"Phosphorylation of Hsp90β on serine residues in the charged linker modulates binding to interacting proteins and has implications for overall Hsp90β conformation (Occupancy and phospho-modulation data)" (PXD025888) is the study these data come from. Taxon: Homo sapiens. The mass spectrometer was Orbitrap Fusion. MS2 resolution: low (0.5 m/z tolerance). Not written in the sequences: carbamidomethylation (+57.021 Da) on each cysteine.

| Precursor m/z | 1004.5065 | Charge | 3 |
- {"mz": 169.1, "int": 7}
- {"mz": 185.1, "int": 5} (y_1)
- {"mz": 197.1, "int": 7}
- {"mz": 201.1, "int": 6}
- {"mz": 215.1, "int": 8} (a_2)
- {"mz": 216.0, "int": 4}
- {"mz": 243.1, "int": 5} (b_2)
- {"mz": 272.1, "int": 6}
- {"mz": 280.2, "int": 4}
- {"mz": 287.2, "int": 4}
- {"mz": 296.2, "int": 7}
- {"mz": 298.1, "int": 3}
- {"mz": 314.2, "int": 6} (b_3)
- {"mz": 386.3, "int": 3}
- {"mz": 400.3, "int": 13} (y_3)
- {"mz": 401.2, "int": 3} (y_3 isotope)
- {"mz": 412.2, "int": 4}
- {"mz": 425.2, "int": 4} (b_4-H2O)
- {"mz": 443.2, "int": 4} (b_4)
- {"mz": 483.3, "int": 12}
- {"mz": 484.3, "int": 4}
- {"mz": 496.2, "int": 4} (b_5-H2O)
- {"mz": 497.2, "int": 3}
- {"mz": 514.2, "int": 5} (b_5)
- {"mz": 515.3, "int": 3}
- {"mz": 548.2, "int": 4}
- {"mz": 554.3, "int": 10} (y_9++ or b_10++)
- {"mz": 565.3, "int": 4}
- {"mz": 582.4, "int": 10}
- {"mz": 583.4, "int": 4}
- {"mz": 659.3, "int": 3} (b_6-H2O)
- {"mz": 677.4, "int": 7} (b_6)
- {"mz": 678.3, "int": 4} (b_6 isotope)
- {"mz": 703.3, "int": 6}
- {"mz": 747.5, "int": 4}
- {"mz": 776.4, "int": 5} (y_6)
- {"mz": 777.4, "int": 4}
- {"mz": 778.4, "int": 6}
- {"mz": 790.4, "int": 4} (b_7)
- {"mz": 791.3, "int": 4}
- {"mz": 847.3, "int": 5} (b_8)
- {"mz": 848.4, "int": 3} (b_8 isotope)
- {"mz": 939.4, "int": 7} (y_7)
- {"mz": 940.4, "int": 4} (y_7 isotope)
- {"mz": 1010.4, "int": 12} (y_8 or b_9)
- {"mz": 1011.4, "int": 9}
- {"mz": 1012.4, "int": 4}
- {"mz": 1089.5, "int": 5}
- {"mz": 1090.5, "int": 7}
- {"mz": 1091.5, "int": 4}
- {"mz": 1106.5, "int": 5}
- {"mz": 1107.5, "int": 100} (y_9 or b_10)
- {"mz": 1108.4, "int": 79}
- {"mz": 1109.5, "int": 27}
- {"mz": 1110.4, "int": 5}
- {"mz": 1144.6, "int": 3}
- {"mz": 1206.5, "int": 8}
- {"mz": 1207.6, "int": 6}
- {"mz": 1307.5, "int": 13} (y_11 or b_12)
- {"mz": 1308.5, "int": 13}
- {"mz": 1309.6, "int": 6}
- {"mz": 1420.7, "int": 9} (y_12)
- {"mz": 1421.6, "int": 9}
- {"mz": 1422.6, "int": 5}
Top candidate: EIAEAYLGYPVTNAVITVPAYFNDSQR(+10.01)
Est. probability: 99%
Mods: a heavy SILAC label on R27
Calculated monoisotopic mass: 3010.4952 Da
Precursor error: +0.8 ppm
Explained intensity: 44%
Cleavages seen: 12 of 26
Stretches of unproven order: E1-I2, Y9-V15, I16-A20, F22-D24, S25-Q26